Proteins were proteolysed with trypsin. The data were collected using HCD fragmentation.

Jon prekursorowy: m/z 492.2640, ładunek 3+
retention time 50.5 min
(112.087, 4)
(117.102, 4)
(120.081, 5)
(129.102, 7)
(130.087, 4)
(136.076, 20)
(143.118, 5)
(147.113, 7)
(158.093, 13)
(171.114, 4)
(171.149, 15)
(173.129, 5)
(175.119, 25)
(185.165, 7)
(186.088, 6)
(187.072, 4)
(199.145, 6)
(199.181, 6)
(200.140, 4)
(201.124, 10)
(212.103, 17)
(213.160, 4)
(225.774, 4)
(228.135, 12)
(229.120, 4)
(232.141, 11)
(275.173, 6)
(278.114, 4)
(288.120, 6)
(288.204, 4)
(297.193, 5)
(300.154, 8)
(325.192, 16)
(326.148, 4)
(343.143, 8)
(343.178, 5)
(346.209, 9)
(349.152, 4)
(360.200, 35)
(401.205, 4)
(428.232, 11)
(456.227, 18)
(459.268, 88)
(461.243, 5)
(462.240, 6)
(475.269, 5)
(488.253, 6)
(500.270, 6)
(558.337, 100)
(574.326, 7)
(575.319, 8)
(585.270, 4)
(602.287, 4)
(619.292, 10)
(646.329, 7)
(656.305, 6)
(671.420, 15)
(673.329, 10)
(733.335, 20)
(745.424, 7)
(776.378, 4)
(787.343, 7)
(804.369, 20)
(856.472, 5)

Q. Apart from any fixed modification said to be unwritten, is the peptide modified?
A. No, nothing to report.

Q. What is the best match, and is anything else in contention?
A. MPNIYNALVVQGR
Conf.: 99%
Runners-up: none

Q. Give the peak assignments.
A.
175.119: y1
232.141: y2
360.200: y3
459.268: y4
558.337: y5
671.420: y6
343.143: b3
456.227: b4
619.292: b5
733.335: b6
804.369: b7
158.093: y1-NH3
787.343: b7-NH3
428.232: a4
776.378: a7
171.149: internal VV-CO
185.165: internal LV-CO
186.088: internal NA
199.145: internal VV
200.140: internal NI-CO
212.103: internal PN
213.160: internal LV
228.135: internal NI
278.114: internal YN
349.152: internal YNA
488.253: internal PNIY
673.329: internal PNIYNA
112.087: immonium R-NH3
136.076: immonium Y

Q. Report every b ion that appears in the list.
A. b3, b4, b5, b6 and b7.

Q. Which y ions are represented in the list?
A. y1, y2, y3, y4, y5 and y6.

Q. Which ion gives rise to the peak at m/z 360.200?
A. m/z 360.200 represents y3, namely the last 3 residues (QGR), charge 1+.